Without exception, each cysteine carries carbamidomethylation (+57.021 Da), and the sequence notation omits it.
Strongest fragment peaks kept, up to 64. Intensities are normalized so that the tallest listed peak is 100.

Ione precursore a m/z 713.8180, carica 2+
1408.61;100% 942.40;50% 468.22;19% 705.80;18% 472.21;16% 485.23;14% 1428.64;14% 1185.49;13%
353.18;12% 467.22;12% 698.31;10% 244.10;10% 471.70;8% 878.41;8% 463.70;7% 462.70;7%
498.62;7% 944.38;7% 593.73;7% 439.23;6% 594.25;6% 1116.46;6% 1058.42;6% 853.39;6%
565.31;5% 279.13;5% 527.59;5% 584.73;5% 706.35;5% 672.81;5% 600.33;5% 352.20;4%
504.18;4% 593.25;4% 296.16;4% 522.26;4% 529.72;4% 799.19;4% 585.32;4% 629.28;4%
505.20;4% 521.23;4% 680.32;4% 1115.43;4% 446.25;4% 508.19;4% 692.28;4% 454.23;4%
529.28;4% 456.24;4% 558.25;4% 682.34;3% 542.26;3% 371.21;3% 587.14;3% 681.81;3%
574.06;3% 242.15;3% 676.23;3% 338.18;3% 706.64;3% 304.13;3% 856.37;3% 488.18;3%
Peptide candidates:
#1 QLAGDPM[Oxidation]SGDTYR [0.90]
Modifications: oxidation on M7
Calculated mass: 1425.6194 Da
Precursor error: +1.4 ppm
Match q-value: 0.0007
From protein: 30S ribosomal protein S1 (CCNA_03702, A0A0H3CCW5)
Protein positions: 445-457
Organism: Caulobacter vibrioides
Precursor neutral mass: 1425.621 Da
Peak labels: 338.18 = y2 +YR, 439.23 = y3 +T, 698.31 = y6 +SGD, 942.40 = y8 +PM[Oxidation], 471.70 = y8²⁺, 1185.49 = y11 +AGD, 593.25 = y11²⁺, 242.15 = b2 +QL, 485.23 = b5 +AGD, 594.25 = y5-NH3, 462.70 = y8-H2O²⁺, 584.73 = y11-NH3²⁺, 296.16 = b3-NH3, 352.20 = b4-H2O, 353.18 = b4-NH3, 467.22 = b5-H2O, 681.81 = precursor-CH4SO²⁺, 504.18 = internal PM[Oxidation]SGD

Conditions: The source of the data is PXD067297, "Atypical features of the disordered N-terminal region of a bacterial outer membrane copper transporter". Sampled organism(s): Caulobacter vibrioides NA1000. Sample details: strain: NA1000; medium: PYE. Proteins were proteolysed with trypsin. Acquisition instrument: timsTOF Pro.